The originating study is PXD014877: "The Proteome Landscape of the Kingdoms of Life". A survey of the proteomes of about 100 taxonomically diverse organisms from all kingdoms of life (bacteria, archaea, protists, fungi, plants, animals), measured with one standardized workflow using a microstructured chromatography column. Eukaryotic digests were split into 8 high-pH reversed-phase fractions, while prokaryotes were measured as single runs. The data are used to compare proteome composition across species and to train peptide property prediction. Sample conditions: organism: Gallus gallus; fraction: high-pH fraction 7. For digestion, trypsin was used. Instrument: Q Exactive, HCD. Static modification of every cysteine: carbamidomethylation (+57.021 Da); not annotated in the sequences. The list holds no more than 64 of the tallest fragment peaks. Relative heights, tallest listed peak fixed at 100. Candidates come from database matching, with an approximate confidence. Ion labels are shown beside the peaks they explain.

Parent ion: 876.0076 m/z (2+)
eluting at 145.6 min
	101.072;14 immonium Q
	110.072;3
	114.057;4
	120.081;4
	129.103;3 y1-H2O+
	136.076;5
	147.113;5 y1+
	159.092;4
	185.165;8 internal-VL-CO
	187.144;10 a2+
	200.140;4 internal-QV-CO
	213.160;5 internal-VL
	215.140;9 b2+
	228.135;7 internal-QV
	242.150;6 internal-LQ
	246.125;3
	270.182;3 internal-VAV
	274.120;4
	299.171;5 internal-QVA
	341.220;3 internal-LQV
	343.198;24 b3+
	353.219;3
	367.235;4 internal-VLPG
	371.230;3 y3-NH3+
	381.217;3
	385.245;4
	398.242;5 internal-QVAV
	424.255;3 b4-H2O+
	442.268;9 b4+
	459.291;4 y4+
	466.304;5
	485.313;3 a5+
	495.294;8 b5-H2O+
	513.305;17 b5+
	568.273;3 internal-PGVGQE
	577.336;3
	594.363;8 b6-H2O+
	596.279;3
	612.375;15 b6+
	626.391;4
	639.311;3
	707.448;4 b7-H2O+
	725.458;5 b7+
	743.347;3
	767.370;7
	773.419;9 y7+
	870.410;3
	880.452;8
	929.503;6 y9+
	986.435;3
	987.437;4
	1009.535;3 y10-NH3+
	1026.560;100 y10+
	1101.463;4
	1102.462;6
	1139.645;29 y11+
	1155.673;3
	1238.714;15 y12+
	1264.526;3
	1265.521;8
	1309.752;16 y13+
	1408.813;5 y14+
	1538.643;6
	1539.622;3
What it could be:
* TLQVAVLPGVGQEAQIK - 99%
Modified residues: none
Elemental formula: C78H135N21O24
Calculated monoisotopic mass: 1749.9989 Da
Mass error: +1.0 ppm
Explained intensity: 77%
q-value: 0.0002